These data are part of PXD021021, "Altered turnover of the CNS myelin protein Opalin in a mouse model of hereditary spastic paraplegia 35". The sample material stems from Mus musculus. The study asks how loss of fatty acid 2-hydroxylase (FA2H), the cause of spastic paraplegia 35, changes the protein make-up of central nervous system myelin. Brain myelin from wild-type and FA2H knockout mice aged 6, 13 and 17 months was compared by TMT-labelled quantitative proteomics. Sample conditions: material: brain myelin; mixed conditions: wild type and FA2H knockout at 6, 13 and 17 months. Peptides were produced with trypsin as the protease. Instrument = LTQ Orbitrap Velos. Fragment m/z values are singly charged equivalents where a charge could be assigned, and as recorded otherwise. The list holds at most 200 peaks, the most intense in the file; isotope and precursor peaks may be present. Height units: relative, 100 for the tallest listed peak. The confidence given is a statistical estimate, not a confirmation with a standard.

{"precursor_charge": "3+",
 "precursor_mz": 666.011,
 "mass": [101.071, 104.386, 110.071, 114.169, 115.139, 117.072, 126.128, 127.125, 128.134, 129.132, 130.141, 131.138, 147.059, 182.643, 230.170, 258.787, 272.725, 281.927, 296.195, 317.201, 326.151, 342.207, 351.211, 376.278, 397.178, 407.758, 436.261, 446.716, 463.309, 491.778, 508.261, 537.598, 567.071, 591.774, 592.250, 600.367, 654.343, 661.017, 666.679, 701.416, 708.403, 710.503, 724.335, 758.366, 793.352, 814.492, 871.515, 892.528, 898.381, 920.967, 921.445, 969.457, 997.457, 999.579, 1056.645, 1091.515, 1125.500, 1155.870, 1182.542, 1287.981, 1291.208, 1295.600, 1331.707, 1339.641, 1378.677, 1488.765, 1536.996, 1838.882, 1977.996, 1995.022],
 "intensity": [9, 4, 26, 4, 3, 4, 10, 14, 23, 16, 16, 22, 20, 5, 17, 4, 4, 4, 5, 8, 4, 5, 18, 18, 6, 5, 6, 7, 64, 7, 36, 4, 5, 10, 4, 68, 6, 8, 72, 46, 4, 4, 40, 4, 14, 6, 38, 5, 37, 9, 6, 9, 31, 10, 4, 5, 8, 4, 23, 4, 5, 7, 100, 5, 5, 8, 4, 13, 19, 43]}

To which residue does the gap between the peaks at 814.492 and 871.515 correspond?
Observed difference: 57.023. Matching residue: glycine (G). Residue mass: 57.021.

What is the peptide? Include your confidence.
(+229.16)-YN(+0.98)TDC(+71.04)VQGLTHSK(+229.16), probability 98%

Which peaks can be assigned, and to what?
376.278 y1, 463.309 y2, 600.367 y3, 701.416 y4, 351.211 y4++, 814.492 y5, 407.758 y5++, 871.515 y6, 436.261 y6++, 999.579 y7, 1488.765 y11, 508.261 b2, 724.335 b4, 898.381 b5, 997.457 b6, 1125.500 b7, 1182.542 b8, 1295.600 b9, 342.207 y4-H2O++, 491.778 y7-NH3++, 1378.677 b10-H2O, 758.366 b11-H2O++, 969.457 a6, 101.071 imm(Q), 110.071 imm(H), 230.170 tag ion, 126.128 reporter ion, 127.125 reporter ion, 128.134 reporter ion, 129.132 reporter ion, 130.141 reporter ion, 131.138 reporter ion

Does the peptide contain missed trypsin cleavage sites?
It has none.